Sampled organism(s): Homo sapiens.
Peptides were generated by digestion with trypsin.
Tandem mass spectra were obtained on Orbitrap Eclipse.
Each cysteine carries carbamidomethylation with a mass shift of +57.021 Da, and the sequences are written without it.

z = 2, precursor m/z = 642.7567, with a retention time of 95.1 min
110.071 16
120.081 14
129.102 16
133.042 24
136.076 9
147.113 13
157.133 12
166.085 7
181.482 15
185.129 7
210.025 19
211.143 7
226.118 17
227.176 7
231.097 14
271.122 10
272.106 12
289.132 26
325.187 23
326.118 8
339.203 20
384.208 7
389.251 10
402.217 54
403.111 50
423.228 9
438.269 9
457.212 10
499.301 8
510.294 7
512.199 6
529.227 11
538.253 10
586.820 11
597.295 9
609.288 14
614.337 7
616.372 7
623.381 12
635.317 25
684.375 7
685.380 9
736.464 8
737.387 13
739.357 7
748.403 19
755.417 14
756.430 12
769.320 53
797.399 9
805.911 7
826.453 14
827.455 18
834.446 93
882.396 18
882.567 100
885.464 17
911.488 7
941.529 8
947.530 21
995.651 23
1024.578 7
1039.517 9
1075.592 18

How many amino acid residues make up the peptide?
Its length is 10 residues.

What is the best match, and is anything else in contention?
  [-17.0265]-QMCICADFEK (confidence 0.99)

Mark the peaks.
F immonium (120.081), y1-H2O (129.102), C(cam) immonium (133.042), y1 (147.113), b3 (403.111), y3 (423.228), y4 (538.253), y5 (609.288), y6 (769.320), y7 (882.396)
Another precursor seems to contribute: ALEHAFQLEHIMDLTR (3+), giving b2 (185.129), y3 (389.251), y5 (635.317), y6 (748.403), b7 (797.399), y7 (885.464), b9 (1039.517)